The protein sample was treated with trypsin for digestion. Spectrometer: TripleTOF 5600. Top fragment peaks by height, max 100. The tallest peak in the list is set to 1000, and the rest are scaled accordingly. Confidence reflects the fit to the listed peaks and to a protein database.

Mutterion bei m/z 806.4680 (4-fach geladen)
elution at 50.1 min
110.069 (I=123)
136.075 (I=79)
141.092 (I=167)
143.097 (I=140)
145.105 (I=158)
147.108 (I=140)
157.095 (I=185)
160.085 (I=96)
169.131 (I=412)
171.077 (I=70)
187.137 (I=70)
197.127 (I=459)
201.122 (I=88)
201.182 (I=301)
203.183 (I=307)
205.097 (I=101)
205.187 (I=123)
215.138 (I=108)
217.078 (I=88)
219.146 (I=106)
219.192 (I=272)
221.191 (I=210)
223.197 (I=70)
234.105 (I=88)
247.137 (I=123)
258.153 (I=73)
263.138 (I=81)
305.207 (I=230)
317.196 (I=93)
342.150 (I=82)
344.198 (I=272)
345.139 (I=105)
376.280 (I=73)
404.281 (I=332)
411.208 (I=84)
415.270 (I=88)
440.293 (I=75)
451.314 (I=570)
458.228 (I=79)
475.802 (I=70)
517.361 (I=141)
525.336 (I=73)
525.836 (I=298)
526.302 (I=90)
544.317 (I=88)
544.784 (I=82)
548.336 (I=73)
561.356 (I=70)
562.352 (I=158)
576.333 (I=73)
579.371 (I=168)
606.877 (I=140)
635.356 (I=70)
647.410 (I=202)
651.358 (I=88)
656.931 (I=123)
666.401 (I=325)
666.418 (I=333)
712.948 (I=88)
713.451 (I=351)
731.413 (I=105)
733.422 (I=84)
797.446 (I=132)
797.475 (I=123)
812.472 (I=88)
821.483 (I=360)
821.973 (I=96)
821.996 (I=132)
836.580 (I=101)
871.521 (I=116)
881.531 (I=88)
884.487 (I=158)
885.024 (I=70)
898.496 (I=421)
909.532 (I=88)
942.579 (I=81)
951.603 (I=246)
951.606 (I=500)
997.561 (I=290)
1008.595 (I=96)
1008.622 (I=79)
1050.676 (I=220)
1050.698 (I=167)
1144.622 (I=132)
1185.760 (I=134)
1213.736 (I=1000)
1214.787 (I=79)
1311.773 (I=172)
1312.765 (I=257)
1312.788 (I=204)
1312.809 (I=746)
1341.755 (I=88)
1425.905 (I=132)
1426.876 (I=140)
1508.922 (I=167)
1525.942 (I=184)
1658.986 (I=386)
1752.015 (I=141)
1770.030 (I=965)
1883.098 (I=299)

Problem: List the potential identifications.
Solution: (+304.21)-VK(+304.21)DVYVITDQIPVFVTMSQK(+304.21) (confidence 99%)

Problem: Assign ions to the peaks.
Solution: {"b5": 1213.736, "b10": 1770.030, "b6": 1312.809, "y1": 451.314, "b3": 951.606, "int PV": 197.127, "y5": 898.496, "int PV-CO": 169.131, "b9++": 821.483, "b7++": 713.451, "b1": 404.281, "y3": 666.401, "b11": 1883.098, "b4++": 525.836, "y6": 997.561, "int PVF": 344.198, "b4": 1050.676, "y2": 579.371, "b8-H2O": 1508.922, "y2-NH3": 562.352, "b10-H2O": 1752.015, "b7": 1425.905, "y4": 797.446, "y7": 1144.622, "int IT": 215.138, "int TDQ": 345.139, "b2": 836.580, "b9-H2O++": 812.472, "int VT": 201.122, "int VY": 263.138, "Imm-Y": 136.075, "a1": 376.280, "int K(+304.21)D": 548.336}

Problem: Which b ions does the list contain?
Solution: b1, b2, b3, b4, b5, b6, b7, b9, b10 and b11.

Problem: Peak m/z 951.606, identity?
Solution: m/z 951.606: b3, the first 3 residues (VKD), charge 1+.

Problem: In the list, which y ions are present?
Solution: y1, y2, y3, y4, y5, y6 and y7.

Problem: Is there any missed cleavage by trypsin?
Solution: missed=1; after K2.